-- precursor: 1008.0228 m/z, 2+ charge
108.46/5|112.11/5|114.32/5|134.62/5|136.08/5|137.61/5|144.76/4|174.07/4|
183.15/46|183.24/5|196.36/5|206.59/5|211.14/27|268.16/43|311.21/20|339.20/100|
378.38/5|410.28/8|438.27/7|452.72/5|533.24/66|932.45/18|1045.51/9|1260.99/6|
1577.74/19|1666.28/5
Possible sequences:
1) [Delta:H(2)C(2)]-AIGAVPLIQGEYMIPC[Carbamidomethyl]EK - 0.40
Matched peaks:
- immonium Y, 136.08
- a2, 183.15
- b2, 211.14
- b3, 268.16
- a4, 311.21
- b4, 339.20
- a5, 410.28
- b5, 438.27
- y4, 533.24

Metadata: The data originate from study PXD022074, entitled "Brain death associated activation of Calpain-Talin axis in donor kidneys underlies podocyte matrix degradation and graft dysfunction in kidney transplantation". This one is from Homo sapiens. The sample: run type: fraction series; material: kidney cortex biopsy, pooled; fraction: gel slice 18. Cleaved with trypsin. The instrument in this experiment was Q Exactive HF.